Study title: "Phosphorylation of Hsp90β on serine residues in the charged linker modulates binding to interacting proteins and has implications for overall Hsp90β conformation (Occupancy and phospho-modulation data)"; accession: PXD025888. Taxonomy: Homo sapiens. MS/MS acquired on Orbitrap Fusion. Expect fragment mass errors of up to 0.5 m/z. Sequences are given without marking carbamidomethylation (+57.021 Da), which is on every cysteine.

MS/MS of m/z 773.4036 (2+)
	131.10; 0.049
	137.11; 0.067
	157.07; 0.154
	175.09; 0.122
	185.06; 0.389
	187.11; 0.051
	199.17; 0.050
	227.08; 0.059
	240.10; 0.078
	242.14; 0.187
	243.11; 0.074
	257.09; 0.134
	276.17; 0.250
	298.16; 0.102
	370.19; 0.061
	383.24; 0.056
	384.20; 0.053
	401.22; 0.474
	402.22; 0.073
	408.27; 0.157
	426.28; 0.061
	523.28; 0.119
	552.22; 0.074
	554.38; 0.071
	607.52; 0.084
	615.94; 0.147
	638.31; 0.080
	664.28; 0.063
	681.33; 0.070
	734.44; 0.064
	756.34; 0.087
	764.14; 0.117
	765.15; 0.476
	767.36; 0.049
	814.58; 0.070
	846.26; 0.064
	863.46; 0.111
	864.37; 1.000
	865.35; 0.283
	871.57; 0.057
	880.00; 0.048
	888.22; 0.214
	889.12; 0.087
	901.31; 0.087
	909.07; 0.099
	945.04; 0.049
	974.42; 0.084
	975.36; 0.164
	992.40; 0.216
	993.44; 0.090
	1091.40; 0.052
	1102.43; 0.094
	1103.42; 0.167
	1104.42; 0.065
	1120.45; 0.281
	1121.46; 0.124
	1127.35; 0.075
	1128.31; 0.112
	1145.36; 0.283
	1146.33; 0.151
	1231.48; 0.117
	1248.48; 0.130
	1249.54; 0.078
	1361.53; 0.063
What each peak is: a2 (157.07); y1 or b2 (185.06); b3 (298.16); y3 or b4-H2O (408.27); b4 (426.28); y4 (523.28); b5 (554.38); y10-H2O(2+) (615.94); y5 (638.31); b6-H2O (664.28); prec-NH3(2+) (765.15); y6 (767.36); y7-H2O (846.26); y7 (864.37); y7 iso1 (865.35); y8-H2O (974.42); y8-NH3 (975.36); y8 (992.40); y8 iso1 (993.44); y9-H2O (1102.43); y9-NH3 (1103.42); y9-NH3 iso1 (1104.42); y9 (1120.45); y10-NH3 (1231.48); y10 (1248.48); y10 iso1 (1249.54)
Call: ALLQQQPEDDSK[Label:13C(6)15N(2)]R[Label:13C(6)15N(4)]
Match confidence: firm
Error: +0.8 ppm
Share of listed intensity explained: 54%
Backbone bonds with an ion: 7 of 12
Source protein: Signal recognition particle subunit SRP68 (SRP68, Q9UHB9)
Location: 405-417
Taxon: Homo sapiens
Order not fixed by the main ion series: A1-L3, D10-R13